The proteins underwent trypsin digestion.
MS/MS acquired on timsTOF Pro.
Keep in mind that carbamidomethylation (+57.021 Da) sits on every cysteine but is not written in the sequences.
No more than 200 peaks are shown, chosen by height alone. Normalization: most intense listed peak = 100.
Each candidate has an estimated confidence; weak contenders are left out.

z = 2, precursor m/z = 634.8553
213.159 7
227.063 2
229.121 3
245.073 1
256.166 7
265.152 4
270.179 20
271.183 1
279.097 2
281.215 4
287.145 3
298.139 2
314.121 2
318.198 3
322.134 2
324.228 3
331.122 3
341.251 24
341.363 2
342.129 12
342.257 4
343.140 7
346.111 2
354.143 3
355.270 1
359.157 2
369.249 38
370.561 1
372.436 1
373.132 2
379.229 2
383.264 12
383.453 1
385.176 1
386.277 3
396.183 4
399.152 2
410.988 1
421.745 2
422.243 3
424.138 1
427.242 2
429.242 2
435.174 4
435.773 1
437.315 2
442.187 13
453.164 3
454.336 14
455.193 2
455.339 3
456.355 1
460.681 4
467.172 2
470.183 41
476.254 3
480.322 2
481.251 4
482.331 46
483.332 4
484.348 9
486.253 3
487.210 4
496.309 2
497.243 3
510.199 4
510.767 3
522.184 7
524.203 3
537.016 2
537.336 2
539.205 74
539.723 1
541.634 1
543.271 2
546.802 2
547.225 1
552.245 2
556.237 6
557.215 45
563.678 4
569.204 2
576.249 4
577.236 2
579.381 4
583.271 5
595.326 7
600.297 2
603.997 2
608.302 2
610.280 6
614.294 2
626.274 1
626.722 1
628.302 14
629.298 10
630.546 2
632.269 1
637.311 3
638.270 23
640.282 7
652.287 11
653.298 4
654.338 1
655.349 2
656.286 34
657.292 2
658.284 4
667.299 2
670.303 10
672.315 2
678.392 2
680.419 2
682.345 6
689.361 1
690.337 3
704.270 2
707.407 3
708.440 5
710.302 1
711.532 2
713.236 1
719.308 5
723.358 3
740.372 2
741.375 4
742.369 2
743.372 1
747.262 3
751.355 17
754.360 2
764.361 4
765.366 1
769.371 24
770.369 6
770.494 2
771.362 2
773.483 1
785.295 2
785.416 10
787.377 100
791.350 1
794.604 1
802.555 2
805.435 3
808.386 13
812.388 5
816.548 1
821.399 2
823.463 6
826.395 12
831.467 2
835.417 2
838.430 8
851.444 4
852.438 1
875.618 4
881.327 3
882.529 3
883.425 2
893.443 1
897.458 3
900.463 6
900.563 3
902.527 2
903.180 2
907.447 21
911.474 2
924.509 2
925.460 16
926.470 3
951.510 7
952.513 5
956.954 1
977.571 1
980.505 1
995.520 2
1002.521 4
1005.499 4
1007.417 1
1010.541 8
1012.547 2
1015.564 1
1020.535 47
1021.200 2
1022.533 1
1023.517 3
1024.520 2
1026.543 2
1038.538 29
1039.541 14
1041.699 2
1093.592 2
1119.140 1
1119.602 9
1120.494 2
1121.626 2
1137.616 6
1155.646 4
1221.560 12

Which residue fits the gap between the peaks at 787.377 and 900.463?
The gap equals 113.086 and corresponds to leucine or isoleucine (L/I), which has a residue mass of 113.084.

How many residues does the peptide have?
12 amino acid residues.

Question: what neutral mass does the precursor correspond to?
From (m/z − 1.00728) × 2 we get 1267.696 Da.

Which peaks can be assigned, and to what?
- 787.377: y_7
- 1020.535: b_10-H2O
- 482.331: b_5
- 557.215: internal PEDQS
- 470.183: internal PEDQ
- 369.249: b_4
- 656.286: internal PEDQSV
- 1038.538: b_10
- 769.371: y_7-H2O
- 341.251: a_4
- 270.179: b_3
- 454.336: a_5
- 1039.541: b_10 13C
- 342.129: internal PED
- 1119.602: b_11-H2O
- 1010.541: a_10
- 256.166: internal VGV
- 213.159: b_2
- 951.510: b_9
- 823.463: b_8
- 770.369: y_7-H2O 13C
- 1137.616: b_11
- 900.463: y_8
- 708.440: b_7
- 952.513: b_9 13C
- 483.332: b_5 13C
- 579.381: b_6
- 1155.646: y_11
- 342.257: a_4 13C
- 318.198: y_3
- 455.339: a_5 13C
- 690.337: y_6
- 805.435: b_8-H2O
- 331.122: internal DQS
- 672.315: y_6-H2O
- 543.271: y_5-H2O
- 883.425: y_8-NH3
- 657.292: internal PEDQSV 13C
- 373.132: internal EDQ
- 271.183: b_3 13C

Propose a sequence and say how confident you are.
LVGVIPEDQSVL - near certain, 99%

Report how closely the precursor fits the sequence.
Against the calculated m/z of 634.8585, the error is -5.0 ppm.

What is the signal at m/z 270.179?
The peak at m/z 270.179 is b_3: the first 3 residues (LVG), charge 1+.

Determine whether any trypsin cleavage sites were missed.
None were missed.